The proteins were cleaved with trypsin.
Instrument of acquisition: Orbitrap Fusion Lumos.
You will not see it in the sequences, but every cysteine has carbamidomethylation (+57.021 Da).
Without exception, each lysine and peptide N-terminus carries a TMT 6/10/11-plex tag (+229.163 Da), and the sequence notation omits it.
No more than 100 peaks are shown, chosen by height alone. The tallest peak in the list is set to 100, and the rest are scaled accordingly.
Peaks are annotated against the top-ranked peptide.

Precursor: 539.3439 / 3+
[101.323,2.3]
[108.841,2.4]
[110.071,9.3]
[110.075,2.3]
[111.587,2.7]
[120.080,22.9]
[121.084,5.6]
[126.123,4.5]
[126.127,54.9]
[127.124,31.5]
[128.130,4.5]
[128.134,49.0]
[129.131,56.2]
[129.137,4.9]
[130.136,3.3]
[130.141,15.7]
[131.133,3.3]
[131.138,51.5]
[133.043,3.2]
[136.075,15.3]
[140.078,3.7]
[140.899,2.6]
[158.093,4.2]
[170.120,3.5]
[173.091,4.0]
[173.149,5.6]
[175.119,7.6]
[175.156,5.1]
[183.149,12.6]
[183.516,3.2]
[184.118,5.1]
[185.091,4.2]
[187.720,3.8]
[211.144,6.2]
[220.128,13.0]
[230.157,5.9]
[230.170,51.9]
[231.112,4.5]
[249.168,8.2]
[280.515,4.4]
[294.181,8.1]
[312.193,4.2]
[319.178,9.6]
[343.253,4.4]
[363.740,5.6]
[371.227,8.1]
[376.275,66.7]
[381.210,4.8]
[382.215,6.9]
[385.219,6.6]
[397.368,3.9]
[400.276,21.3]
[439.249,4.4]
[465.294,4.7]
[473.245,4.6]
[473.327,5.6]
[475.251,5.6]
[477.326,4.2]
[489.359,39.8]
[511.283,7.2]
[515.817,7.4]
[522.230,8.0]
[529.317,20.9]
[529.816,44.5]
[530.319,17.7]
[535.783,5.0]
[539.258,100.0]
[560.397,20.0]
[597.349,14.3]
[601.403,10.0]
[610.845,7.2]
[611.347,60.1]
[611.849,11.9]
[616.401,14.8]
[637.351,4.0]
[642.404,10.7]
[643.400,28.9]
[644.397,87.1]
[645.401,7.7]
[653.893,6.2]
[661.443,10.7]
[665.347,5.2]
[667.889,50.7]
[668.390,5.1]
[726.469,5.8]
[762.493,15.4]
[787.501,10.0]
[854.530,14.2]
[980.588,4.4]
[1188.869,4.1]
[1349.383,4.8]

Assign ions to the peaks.
376.275 y1 +K, 489.359 y2 +I, 560.397 y3 +A, 661.443 y4 +T, 762.493 y5 +T, 400.276 b2 +GL, 644.397 b4 +PF, 854.530 b6 +PL, 616.401 a4, 294.181 PLT-H2O internal, 312.193 PLT internal, 120.080 imm(F), 230.170 intact tag, 126.123 reporter ion, 126.127 reporter ion, 127.124 reporter ion, 128.130 reporter ion, 128.134 reporter ion, 129.131 reporter ion, 129.137 reporter ion, 130.136 reporter ion, 130.141 reporter ion, 131.133 reporter ion, 131.138 reporter ion, 121.084 imm(F) iso1, 645.401 b4 iso1

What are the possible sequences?
* GLPFPLTTAIK (99%)

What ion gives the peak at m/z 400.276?
Peak m/z 400.276 -> b2: the first 2 residues (GL), charge 1+.